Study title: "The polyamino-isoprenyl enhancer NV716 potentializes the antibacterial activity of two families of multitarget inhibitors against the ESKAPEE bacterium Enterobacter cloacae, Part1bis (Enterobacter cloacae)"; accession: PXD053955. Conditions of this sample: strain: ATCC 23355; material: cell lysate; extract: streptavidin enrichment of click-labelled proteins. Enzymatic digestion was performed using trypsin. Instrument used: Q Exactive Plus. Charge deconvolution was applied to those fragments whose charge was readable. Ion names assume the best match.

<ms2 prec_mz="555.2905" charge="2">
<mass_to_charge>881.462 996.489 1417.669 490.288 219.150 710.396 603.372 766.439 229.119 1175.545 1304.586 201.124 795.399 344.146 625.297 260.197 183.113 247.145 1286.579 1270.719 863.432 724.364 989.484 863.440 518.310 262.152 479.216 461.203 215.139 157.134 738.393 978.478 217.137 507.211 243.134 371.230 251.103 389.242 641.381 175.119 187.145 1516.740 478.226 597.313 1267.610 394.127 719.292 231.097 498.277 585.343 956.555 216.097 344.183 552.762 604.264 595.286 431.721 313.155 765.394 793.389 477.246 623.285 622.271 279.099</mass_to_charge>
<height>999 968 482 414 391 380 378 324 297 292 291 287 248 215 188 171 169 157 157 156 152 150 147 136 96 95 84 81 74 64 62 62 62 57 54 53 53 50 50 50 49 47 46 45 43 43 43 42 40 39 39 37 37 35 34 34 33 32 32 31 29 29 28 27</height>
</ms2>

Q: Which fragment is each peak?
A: [(187.145, "internal IT-CO"), (201.124, "a2"), (215.139, "internal IT"), (229.119, "b2"), (231.097, "internal TE"), (243.134, "internal EL"), (251.103, "internal DY-CO"), (260.197, "y2"), (279.099, "internal DY"), (344.146, "b3"), (344.183, "internal ITE"), (371.230, "y3-H2O"), (389.242, "y3"), (394.127, "internal DDY"), (479.216, "a4"), (490.288, "y4"), (507.211, "b4"), (603.372, "y5"), (766.439, "y6"), (881.462, "y7"), (978.478, "y8-H2O"), (996.489, "y8")]

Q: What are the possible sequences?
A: LDDYITELK
ID confidence: very strong